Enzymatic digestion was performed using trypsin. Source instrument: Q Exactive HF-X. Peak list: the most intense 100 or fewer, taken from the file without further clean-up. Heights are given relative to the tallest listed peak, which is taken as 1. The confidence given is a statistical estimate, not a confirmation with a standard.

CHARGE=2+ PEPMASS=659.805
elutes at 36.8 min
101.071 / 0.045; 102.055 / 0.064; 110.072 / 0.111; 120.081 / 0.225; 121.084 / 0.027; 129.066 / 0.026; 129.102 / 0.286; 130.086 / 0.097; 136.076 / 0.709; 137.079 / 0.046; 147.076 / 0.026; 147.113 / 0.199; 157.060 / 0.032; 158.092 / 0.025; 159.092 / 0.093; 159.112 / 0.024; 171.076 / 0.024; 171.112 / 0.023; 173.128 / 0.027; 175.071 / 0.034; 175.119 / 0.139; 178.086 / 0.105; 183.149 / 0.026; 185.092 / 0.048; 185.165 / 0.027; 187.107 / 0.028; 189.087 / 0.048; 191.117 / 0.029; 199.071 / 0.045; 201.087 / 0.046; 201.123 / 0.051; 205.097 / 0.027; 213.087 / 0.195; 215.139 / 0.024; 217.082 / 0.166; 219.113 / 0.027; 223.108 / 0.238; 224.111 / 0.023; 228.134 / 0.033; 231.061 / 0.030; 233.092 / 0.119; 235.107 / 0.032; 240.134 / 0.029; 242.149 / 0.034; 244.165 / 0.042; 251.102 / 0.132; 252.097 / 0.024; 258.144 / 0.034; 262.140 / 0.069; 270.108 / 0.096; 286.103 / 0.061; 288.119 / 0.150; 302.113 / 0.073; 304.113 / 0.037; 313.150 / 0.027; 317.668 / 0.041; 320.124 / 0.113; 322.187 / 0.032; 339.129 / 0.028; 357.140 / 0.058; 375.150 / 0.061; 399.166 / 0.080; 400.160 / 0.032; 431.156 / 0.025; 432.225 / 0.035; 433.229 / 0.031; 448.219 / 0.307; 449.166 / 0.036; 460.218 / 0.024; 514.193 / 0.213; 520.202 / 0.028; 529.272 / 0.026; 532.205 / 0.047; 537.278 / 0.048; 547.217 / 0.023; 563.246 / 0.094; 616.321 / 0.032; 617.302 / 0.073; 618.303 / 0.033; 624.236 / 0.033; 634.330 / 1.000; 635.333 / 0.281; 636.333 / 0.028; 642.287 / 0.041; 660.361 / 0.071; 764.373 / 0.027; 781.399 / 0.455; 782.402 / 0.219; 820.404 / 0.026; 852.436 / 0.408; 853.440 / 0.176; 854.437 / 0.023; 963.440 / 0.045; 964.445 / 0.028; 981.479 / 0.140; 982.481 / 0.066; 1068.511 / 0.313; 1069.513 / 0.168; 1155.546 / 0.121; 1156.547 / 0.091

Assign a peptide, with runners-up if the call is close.
YSSEAFPTNFR
Confidence in the match: 0.99

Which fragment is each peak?
imm E at 102.055; imm F at 120.081; imm F 13C at 121.084; imm Y at 136.076; imm Y 13C at 137.079; int. SS-CO at 147.076; int. SS-H2O at 157.060; y1-NH3 at 158.092; int. SS at 175.071; y1 at 175.119; int. SE-CO at 189.087; int. AF-CO at 191.117; int. SE-H2O at 199.071; int. EA at 201.087; int. SE at 217.082; int. AF at 219.113; a2 at 223.108; a2 13C at 224.111; b2-H2O at 233.092; b2 at 251.102; int. SEA-H2O at 270.108; int. SSE-H2O at 286.103; int. SEA at 288.119; int. SSE at 304.113; int. PTN at 313.150; y5++ at 317.668; b3-H2O at 320.124; y2 at 322.187; int. SSEA at 375.150; b4-H2O at 449.166; int. FPTN at 460.218; b5-H2O at 520.202; y4 at 537.278; y5-H2O at 616.321; y5-NH3 at 617.302; y5-NH3 13C at 618.303; y5 at 634.330; y5 13C at 635.333; y5 13C2 at 636.333; y6-NH3 at 764.373; y6 at 781.399; y6 13C at 782.402; y7 at 852.436; y7 13C at 853.440; y7 13C2 at 854.437; y8 at 981.479; y8 13C at 982.481; y9 at 1068.511; y9 13C at 1069.513; y10 at 1155.546; y10 13C at 1156.547

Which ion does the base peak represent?
That peak, m/z 634.330, is y5: the last 5 residues (PTNFR), charge 1+.

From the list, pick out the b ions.
b2.

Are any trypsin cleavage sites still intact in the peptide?
There are none.

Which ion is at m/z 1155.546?
The signal at m/z 1155.546 corresponds to y10, namely the last 10 residues (SSEAFPTNFR), charge 1+.